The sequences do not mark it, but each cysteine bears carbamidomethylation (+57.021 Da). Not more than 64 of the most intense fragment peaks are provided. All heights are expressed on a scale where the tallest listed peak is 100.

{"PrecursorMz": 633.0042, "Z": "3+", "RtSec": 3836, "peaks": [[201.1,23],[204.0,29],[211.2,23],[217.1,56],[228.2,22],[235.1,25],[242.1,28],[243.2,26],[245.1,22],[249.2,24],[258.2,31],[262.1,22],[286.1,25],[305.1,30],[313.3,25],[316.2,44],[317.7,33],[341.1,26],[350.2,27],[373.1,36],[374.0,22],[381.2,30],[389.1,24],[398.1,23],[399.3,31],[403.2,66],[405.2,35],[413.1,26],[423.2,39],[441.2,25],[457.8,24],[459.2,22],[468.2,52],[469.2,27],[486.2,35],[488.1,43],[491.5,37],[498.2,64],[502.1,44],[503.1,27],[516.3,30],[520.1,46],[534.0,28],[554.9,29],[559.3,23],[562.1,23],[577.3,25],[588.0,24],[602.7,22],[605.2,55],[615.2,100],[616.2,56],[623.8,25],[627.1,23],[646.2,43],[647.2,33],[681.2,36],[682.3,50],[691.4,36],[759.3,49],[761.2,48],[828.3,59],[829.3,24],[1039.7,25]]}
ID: SEVTVPLETLFNVYTGK - 99%
Mods: none; Elemental formula: C87H137N19O28; Precursor error: +1.4 ppm; Share of listed intensity explained: 19%; Bonds covered: 8 of 16; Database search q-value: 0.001; Species: Bacillus subtilis
Interpreted peaks:
- 204.0: y2
- 217.1: b2
- 305.1: y3
- 316.2: b3
- 468.2: y4
- 516.3: b5
- 627.1: precursor-H2O^3+
- 681.2: y6
- 691.4: y12^2+
- 828.3: y7
- 829.3: y7 isotope

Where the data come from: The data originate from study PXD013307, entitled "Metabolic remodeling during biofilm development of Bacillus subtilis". Biological source: Bacillus subtilis subsp. subtilis NCIB 3610 = ATCC 6051 = DSM 10. Experimental condition: strain: NCIB 3610; material: pellicle biofilm cells; time: 32 h. Proteins were proteolysed with trypsin. MS2 fragmentation method: HCD. Low-resolution MS/MS; allow 0.5 m/z on fragment masses.